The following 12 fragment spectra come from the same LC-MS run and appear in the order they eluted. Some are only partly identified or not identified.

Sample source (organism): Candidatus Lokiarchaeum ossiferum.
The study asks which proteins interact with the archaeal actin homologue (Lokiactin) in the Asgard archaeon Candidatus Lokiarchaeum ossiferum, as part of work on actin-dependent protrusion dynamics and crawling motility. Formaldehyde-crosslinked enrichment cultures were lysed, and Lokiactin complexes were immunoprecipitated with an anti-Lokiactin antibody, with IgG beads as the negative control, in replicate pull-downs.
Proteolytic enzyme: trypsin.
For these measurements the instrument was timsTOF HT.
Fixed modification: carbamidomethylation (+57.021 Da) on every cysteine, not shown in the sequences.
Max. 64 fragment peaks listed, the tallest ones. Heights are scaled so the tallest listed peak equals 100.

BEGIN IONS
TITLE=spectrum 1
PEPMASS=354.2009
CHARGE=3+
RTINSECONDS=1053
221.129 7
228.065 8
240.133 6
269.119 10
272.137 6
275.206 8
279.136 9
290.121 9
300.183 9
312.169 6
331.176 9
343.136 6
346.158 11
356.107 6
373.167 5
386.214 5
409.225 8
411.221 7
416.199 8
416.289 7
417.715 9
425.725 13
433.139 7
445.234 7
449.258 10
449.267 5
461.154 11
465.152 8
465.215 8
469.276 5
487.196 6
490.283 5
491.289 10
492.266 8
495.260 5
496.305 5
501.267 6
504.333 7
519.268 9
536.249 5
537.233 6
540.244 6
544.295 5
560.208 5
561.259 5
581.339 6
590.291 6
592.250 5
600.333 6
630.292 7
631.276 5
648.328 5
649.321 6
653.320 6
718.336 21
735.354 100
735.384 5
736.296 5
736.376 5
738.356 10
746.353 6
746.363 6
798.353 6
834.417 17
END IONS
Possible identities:
  IIVSEDEKK (75%)
Ions assigned:
ion	m/z
y2	275.206
y7^2	417.715
int. SEDE	461.154
y4-18	501.267
y4	519.268
y5	648.328
y6-17	718.336
y6	735.354
y7	834.417

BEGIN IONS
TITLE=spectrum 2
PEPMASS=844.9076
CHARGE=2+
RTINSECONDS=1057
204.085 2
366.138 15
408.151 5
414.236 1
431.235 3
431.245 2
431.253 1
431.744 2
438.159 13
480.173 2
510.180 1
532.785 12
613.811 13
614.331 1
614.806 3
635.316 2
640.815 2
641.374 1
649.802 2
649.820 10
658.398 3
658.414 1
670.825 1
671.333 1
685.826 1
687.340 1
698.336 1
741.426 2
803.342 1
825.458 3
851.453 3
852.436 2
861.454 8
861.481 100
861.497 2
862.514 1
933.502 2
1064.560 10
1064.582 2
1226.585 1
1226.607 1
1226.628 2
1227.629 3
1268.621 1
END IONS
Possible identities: none found

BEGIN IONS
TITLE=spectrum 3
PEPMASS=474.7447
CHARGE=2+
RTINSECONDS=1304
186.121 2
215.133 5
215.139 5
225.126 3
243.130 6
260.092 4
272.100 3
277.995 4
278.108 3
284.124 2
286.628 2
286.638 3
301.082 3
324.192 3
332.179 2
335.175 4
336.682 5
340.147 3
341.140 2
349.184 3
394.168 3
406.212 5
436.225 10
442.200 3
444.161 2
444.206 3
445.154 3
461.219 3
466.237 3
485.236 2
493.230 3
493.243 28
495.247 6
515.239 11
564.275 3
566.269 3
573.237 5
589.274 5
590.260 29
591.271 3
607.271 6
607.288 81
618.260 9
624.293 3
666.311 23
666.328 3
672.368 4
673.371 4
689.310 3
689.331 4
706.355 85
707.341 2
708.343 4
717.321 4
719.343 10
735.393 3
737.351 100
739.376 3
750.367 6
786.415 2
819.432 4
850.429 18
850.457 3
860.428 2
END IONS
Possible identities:
  EIVNSGMAK (98%)
Modifications: none
Matched intensity: 45%
Ions assigned:
ion	m/z
a2	215.139
b2-18	225.126
b2	243.130
b3-18	324.192
y3	349.184
y4	406.212
prec-17^2	466.237
y5	493.243
y6-18	589.274
y6-17	590.260
y6	607.288
y7-17	689.331
y7	706.355
y8	819.432

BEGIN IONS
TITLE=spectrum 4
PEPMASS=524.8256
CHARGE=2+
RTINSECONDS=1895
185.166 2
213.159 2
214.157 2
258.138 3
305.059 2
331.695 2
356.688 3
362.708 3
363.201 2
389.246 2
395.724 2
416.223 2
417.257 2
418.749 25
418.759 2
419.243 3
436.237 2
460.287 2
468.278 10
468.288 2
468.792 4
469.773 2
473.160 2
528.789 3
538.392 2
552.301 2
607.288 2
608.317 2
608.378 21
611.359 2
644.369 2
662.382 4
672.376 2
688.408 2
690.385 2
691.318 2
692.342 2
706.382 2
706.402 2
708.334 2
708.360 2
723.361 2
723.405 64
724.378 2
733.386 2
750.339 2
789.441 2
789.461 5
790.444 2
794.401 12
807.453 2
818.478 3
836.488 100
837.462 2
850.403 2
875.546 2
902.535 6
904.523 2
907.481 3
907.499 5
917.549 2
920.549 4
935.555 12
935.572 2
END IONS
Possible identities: no confident match

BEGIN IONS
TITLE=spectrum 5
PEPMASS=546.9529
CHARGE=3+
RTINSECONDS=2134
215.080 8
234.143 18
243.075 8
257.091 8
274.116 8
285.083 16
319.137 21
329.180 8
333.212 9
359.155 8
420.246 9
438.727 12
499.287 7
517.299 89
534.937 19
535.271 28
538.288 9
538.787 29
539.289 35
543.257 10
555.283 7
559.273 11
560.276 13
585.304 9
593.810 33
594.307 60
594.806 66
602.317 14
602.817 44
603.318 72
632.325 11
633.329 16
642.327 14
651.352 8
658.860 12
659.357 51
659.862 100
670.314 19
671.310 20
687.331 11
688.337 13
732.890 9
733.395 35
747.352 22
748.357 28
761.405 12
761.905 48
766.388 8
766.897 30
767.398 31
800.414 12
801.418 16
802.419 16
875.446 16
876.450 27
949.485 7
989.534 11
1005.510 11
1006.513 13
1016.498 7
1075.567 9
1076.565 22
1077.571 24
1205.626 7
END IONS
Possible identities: unidentified
Seems to contain ions of: NGFIQSLKDDPSVSK (3+, m/z 545.62): y2 234.143, b3 319.137, y3 333.212, y4 420.246, y5 517.299, y6 632.325, y7 747.352, y8 875.446, y10 1075.567

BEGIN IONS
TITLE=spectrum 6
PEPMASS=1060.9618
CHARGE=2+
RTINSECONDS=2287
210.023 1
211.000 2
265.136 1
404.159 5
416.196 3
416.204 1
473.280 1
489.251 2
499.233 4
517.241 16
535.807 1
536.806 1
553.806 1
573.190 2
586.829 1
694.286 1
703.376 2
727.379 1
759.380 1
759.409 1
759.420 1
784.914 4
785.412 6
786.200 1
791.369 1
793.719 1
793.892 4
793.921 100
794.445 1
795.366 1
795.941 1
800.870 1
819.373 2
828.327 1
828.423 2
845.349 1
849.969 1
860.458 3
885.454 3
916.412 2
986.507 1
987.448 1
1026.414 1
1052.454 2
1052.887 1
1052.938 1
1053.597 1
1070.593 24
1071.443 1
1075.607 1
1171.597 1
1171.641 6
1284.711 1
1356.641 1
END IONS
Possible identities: not identified

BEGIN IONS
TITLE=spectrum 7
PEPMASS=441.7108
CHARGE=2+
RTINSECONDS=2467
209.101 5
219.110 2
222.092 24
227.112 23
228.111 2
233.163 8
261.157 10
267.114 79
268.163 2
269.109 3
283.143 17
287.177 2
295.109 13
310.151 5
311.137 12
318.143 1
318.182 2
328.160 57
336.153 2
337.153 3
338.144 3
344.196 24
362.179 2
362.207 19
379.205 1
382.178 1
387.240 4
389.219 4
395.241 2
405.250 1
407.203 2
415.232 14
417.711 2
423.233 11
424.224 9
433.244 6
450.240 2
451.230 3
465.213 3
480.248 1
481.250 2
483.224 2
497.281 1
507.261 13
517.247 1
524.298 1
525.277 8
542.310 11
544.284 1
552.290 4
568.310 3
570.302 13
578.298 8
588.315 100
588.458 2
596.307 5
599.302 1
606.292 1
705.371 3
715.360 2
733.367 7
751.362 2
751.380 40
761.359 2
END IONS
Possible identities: not identified

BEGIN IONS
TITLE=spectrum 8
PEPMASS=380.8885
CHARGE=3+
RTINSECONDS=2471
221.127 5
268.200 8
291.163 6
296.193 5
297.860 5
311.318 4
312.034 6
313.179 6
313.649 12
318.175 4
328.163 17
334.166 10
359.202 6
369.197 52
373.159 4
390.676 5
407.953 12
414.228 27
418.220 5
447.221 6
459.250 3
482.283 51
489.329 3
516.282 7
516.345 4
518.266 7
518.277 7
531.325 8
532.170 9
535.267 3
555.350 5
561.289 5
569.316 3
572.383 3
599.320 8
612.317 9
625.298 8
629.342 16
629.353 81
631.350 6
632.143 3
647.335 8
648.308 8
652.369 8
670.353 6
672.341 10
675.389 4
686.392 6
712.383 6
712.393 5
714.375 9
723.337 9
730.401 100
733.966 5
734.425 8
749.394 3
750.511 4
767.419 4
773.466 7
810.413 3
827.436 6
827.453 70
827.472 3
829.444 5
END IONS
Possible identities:
  ITVPTFIGHR (90%)
Modifications: none
Matched intensity: 54%
Ions assigned:
ion	m/z
b3-18	296.193
y3	369.197
y7^2	414.228
y4	482.283
int. PTFIG	516.282
y5-17	612.317
y5	629.353
y6-18	712.393
y6	730.401
y7	827.453

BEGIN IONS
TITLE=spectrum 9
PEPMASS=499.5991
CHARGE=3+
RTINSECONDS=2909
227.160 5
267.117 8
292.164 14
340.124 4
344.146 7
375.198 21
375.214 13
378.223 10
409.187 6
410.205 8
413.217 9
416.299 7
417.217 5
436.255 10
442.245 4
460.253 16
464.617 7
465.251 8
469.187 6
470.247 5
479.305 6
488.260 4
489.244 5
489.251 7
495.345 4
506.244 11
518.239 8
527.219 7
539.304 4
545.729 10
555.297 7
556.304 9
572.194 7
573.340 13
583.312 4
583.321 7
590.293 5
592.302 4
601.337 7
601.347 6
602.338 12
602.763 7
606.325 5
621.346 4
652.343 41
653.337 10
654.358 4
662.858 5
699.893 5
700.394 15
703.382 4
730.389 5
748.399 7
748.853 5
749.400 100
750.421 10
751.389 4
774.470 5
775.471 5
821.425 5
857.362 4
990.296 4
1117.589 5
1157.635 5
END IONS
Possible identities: no reliable match

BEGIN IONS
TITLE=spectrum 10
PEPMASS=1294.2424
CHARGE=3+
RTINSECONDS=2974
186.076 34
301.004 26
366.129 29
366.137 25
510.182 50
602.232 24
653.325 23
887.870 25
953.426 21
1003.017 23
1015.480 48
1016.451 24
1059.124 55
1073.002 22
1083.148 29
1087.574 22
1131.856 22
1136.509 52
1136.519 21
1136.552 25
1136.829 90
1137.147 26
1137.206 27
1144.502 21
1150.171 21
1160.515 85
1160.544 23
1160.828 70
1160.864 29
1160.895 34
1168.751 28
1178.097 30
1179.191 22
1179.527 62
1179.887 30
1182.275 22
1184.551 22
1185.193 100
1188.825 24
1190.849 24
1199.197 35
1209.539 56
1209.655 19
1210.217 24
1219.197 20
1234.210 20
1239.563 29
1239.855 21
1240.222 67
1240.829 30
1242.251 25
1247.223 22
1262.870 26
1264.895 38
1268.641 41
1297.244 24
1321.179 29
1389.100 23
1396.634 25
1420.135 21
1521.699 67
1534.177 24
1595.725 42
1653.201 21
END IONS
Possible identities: unassigned

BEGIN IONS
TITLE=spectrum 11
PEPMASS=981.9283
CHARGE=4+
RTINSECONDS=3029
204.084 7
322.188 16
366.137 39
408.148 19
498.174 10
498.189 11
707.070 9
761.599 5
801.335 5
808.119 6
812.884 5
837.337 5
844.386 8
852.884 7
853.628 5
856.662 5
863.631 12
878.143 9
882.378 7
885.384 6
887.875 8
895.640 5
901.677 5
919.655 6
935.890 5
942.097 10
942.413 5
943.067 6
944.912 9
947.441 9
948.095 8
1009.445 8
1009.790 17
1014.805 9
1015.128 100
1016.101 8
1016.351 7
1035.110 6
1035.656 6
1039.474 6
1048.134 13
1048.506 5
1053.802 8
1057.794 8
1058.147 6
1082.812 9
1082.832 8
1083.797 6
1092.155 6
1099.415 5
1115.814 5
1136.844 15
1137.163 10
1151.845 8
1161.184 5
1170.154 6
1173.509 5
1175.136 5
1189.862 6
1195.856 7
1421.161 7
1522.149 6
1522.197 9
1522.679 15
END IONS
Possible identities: unidentified

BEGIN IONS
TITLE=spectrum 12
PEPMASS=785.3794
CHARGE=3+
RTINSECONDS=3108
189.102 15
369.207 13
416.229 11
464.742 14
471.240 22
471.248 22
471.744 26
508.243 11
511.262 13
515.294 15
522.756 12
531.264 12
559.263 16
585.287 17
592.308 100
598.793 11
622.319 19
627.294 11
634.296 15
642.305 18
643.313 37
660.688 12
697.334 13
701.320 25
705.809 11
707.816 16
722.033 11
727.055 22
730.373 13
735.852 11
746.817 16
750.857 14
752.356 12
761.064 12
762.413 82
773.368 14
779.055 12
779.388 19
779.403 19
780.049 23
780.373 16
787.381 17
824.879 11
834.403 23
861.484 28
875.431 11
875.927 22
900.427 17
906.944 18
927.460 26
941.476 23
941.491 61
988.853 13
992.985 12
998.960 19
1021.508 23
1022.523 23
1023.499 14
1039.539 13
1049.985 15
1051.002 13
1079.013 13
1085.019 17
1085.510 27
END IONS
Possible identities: unidentified